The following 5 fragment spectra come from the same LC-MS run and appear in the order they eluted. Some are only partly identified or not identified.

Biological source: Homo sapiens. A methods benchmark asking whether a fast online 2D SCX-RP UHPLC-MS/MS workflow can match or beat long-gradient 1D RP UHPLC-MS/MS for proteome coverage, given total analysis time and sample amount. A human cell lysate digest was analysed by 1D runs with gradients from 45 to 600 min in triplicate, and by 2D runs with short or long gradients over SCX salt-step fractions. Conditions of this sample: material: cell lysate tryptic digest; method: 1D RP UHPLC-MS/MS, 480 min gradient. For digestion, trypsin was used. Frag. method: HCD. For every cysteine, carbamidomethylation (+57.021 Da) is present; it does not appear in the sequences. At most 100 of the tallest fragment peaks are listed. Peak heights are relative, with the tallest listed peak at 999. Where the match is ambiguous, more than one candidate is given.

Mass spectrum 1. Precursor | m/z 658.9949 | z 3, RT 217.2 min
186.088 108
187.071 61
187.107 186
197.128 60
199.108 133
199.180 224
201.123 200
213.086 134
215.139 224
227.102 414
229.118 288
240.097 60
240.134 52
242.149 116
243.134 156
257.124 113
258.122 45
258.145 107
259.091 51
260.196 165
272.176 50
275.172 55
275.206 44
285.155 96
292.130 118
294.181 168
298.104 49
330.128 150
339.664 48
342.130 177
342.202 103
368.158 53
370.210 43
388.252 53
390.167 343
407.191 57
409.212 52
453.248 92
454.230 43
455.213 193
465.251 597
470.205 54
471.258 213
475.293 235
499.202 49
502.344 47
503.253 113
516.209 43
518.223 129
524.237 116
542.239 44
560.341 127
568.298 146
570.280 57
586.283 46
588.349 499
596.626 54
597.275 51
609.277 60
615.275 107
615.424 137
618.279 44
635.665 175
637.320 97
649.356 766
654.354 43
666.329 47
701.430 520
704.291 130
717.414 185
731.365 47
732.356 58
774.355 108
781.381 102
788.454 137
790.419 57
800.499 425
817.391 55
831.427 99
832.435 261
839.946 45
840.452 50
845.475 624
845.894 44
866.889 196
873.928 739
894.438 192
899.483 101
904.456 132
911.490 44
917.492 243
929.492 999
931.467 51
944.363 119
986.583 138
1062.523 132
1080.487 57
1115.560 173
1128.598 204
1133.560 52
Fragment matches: y2 275.172; y3 388.252; y4 475.293; y6 717.414; y7 832.435; y8 929.492; y8++ 465.251; y10 1115.560; b2 229.118; b3 342.202; b5 568.298; b6 731.365; y2-NH3 258.145; y8-H2O 911.490; a2 201.123; internal-EPD 342.130; internal-PEY 390.167; internal-DLPE 455.213; internal-LPEY 503.253; internal-PEYQ 518.223; internal-PEYQGE 704.291
What it could be:
  IDLPEYQGEPDEISIQK as its M+1 isotope: tentative, 45%
  IDLPEYQ(deam)GEPDEISIQK: tentative, 45%

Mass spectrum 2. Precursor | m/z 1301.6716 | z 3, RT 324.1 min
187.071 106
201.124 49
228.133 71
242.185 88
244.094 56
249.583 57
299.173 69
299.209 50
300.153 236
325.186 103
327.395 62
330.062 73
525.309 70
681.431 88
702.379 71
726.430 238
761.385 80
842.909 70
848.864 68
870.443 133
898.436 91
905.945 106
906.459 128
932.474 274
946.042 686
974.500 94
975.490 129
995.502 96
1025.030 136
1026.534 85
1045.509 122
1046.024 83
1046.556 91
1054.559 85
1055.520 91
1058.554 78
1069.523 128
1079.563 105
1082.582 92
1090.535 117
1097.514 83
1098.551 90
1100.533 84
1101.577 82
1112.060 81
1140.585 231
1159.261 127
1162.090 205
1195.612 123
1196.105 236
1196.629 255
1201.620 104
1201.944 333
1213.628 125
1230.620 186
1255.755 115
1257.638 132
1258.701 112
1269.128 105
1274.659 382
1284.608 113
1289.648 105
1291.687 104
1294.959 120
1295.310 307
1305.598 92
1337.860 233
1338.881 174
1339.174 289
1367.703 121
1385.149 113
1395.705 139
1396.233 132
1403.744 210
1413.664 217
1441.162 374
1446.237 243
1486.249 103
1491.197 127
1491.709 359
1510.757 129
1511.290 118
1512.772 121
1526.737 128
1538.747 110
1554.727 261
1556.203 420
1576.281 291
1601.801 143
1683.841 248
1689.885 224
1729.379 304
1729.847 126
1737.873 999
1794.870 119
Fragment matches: y9 932.474; y10 1069.523; y11 1140.585; y13 1367.703; y17++ 870.443; y19++ 974.500; y23++ 1195.612; y25++ 1274.659; y26++ 1339.174; y27++ 1395.705; y28++ 1446.237; y33++ 1737.873; y34+++ 1201.620; b2 187.071; b3 300.153; b5 525.309; b14 1512.772; b19++ 1046.556; y33-NH3++ 1729.379; b21-H2O++ 1101.577; prec-H2O+++ 1295.310; internal-ANI 299.173; internal-PNL 325.186; y23++ 13C 1196.105; y34+++ 13C 1201.944
What it could be:
  DAIKPNLMQTLEGTPVFVHAGPFANIAHGNSSIIADR as its M+1 isotope: good, 85%
  another sequence or form: speculative, 15%

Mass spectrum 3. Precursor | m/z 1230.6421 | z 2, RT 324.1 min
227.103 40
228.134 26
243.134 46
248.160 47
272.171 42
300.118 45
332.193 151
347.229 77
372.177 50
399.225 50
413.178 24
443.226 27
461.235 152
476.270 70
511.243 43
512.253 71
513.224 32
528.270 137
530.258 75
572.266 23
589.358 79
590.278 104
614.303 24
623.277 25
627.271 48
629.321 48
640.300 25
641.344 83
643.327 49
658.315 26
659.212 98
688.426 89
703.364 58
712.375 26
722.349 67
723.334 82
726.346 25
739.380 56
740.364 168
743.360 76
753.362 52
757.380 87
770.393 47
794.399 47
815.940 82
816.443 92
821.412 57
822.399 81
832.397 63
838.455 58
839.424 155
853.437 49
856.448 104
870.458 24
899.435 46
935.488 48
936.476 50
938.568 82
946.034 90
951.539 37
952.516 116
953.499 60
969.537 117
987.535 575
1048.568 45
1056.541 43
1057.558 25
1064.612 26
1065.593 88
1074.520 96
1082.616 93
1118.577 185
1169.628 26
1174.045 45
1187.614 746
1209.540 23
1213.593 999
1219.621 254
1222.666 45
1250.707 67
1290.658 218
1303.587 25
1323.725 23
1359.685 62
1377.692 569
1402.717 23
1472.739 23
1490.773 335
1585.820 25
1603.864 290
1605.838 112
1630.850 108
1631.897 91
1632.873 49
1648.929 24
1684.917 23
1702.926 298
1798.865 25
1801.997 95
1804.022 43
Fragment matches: y2 248.160; y3 347.229; y4 476.270; y5 589.358; y6 688.426; y9 987.535; y10 1118.577; y11 1219.621; y12 1290.658; y13 1377.692; y14 1490.773; y15 1603.864; y16 1702.926; y17 1801.997; b2 228.134; b5 530.258; b6 658.315; b7 757.380; b8 856.448; b9 969.537; b10 1082.616; y13-H2O 1359.685; y16-H2O 1684.917; b5-NH3 513.224; b6-H2O 640.300; b7-H2O 739.380; b7-NH3 740.364; b8-NH3 839.424; b9-NH3 952.516; b10-H2O 1064.612; b10-NH3 1065.593; b12-H2O 1222.666; b13-H2O 1323.725; internal-LE 243.134; internal-PSD 300.118; internal-NTQV 443.226
What it could be:
  LNSNTQVVLLSATMPSDVLEVTK as its M+1 isotope: good, 90%

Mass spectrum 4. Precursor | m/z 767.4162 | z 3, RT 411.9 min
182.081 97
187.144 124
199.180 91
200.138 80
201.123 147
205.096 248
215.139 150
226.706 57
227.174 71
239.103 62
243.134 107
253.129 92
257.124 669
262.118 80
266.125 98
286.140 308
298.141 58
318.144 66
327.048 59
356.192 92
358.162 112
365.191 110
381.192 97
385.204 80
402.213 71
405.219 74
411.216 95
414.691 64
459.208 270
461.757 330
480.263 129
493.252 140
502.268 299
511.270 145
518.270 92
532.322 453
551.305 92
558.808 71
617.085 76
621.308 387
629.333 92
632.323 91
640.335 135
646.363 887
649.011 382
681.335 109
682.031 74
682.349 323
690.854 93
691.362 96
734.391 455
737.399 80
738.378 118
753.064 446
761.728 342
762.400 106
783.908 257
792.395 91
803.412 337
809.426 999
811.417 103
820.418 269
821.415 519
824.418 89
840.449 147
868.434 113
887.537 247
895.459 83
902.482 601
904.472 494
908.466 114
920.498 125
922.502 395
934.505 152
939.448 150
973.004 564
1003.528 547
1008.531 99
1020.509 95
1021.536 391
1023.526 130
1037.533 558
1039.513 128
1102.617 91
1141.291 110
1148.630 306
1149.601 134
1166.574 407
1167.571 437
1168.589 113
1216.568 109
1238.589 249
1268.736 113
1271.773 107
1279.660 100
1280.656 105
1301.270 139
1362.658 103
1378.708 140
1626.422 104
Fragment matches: y14++ 783.908; y15++ 840.449; y17++ 973.004; y17+++ 649.011; b2 257.124; b3 356.192; b4 493.252; b5 621.308; b6 734.391; b7 821.415; b7++ 411.216; b8 920.498; b9 1021.536; b9++ 511.270; b12 1378.708; y10-NH3 1149.601; y12-NH3++ 682.349; b7-H2O 803.412; b7-H2O++ 402.213; b8-H2O 902.482; b9-H2O 1003.528; b9-H2O++ 502.268; b10-H2O++ 558.808; b12-NH3++ 681.335; b13-H2O++ 737.399; prec-NH3+++ 761.728; internal-LED 358.162; internal-VHQ 365.191; internal-TLED 459.208
What it could be:
  (carb)-NVVHQLSVTLEDLYNGVTKK: good, 90%

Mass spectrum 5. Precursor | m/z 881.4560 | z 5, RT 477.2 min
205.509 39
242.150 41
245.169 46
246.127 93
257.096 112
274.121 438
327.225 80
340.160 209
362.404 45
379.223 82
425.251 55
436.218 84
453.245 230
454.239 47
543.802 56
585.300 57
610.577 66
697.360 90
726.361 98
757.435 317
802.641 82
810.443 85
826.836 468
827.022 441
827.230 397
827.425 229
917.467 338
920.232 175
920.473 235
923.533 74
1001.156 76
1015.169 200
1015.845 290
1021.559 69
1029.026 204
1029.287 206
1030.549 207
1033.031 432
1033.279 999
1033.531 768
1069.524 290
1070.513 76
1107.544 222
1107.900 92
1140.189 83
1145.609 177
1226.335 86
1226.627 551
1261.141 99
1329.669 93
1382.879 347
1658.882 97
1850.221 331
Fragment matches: y6 757.435; y6++ 379.223; y7 917.467; y8 1030.549; y21++ 1261.141; y22++ 1329.669; y28+++ 1107.544; y31+++ 1226.627; b2 274.121; b7 726.361; a2 246.127; internal-PGGQ 340.160; internal-PGGQL 453.245
What it could be:
  LCPGGQLPFLLYGTEVHTDTN(deam)KIEEFLEAVLCPPRYPK: speculative, 30%
  LCPGGQLPFLLYGTEVHTDTNKIEEFLEAVLCPPRYPK as its M+1 isotope: speculative, 25%
  another sequence or form: tentative, 45%